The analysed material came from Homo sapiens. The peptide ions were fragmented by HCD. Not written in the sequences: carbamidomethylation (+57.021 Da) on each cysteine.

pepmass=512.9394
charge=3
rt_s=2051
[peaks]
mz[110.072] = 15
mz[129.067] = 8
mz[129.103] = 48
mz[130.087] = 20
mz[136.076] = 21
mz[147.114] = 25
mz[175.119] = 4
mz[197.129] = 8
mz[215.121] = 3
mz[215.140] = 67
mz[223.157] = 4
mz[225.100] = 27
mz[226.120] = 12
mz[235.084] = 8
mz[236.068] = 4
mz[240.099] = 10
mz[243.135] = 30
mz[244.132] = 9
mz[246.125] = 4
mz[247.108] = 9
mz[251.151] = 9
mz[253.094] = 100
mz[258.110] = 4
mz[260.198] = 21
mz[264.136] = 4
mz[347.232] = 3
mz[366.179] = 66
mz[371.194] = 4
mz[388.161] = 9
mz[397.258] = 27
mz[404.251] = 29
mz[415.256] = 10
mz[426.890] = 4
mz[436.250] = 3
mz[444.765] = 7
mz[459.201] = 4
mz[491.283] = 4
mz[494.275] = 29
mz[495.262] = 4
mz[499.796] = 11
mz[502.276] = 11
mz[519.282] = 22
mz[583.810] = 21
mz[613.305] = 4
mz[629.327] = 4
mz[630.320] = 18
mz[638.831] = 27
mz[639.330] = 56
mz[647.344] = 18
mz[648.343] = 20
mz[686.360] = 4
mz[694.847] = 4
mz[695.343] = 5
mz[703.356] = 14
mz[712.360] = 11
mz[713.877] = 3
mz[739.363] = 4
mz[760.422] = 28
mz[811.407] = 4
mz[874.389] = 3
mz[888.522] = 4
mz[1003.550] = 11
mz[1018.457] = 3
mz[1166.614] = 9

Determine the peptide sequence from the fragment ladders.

The uncharged mass of the precursor at m/z 512.9394 (3+) is 1535.796 Da.

In the y series, reading runs from the C-terminus and begins at water plus a proton (19.018):
y1 147.114: +128.096 = K
y2 260.198: +113.084 = L/I
y3 347.232: +87.034 = S
y4 404.251: +57.019 = G
y5 519.282: +115.031 = D
y6 647.344: +128.062 = Q
y7 760.422: +113.078 = L/I
y8 888.522: +128.100 = K
y9 1003.550: +115.028 = D
y10 1166.614: +163.064 = Y
The whole peptide (MH+) lies 370.19 above the last y ion, matching a gap, left open

The b series goes from the N-terminus, and its starting value is a proton (1.007):
b2 243.135: +242.128 = tentatively E + L/I, or K + N, order unknown
b3 371.194: +128.059 = Q

Sequence with mass gaps: {242.128}QYDKLQDGSLK. L is written for L/I.

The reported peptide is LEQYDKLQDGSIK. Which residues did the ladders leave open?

Gap 242.128 -> LE (242.127)
The whole peptide comes to 1535.783 Da, against 1535.796 measured.

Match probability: 0.99
Ion assignments: a2 at 215.140; y11-NH3++ at 639.330; y1-H2O at 129.103; b2 at 243.135; y4 at 404.251; y7 at 760.422; y11-H2O++ at 638.831; y1 at 147.114; y5 at 519.282; y2 at 260.198; y10++ at 583.810; imm. Y at 136.076; y1-NH3 at 130.087; y6-NH3 at 630.320; y6 at 647.344; y12-H2O++ at 703.356; y9 at 1003.550; y12++ at 712.360; y9++ at 502.276; int(EQ-H2O) at 240.099; int(DK) at 244.132; y10 at 1166.614; y8++ at 444.765; y8 at 888.522; y6-H2O at 629.327; int(EQ) at 258.110; b3 at 371.194; y3 at 347.232; y8-NH3++ at 436.250